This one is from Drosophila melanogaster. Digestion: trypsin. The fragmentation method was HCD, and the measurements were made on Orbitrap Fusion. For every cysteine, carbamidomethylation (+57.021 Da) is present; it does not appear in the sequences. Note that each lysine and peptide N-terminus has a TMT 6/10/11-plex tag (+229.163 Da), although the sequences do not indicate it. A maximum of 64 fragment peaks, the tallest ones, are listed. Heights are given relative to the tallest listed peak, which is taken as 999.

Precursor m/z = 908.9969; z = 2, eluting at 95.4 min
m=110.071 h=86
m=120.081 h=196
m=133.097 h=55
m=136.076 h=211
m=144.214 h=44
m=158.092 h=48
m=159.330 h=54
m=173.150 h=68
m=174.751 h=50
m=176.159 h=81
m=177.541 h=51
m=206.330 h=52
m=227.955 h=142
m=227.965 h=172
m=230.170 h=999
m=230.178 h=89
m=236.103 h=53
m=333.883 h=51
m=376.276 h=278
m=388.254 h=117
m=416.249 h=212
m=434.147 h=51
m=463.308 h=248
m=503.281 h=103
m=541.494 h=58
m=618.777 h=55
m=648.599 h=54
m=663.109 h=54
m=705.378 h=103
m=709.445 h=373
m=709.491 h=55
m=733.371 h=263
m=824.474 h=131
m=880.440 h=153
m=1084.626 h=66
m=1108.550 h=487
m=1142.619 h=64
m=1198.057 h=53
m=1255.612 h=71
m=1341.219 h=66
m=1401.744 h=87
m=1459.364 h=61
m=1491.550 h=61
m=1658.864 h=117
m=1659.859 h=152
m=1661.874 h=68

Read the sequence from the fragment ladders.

From precursor m/z 908.9969 and charge 2+, the neutral mass comes to 1815.979 Da.

y series | from C-terminus | start H2O + H+ (19.018):
y1 376.276: +357.258 = K(+229.16)
y2 463.308: +87.032 = S
y4 709.445: +246.137 = a gap consistent with F + V
y5 824.474: +115.029 = D
y7 1084.626: +260.152 = a gap consistent with F + L/I
y? 1401.744: +317.118 = a gap consistent with M + W
From the last y ion to the intact peptide (MH+): 415.24 = W with the terminal +229.16

b ladder as read from the N-terminus, with a proton (1.007) as the base:
b1 416.249: +415.242 = W with the terminal +229.16
b2 503.281: +87.032 = S
b4 733.371: +230.090 = a gap consistent with E + T, or M + V
b5 880.440: +147.069 = F
b7 1108.550: +228.110 = a gap consistent with D + L/I, or E + V, or M + P
b8 1255.612: +147.062 = F
Interval from the last b ion to the full peptide (MH+ less H2O): 543.36 = a stretch that the mass alone does not identify

From b 880.440, y 824.474 and the neutral mass: 113.08 = L/I
From b 1255.612, y 463.308 and the neutral mass: 99.07 = V

So far the sequence reads WS<gap 230.090>FLDFVSK, with masses in place of the unread parts. L = Leu or Ile.

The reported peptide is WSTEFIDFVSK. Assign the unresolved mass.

The gap of 230.090 is TE, calculated 230.090.
Calculated mass 1815.981 Da; observed 1815.979 Da.

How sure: 0.99
Marked peaks: 376.276 is y1, 463.308 is y2, 709.445 is y4, 824.474 is y5, 1084.626 is y7, 1401.744 is y10, 416.249 is b1, 503.281 is b2, 733.371 is b4, 880.440 is b5, 1108.550 is b7, 1255.612 is b8, 388.254 is a1, 705.378 is a4, 120.081 is F immonium, 230.170 is whole tag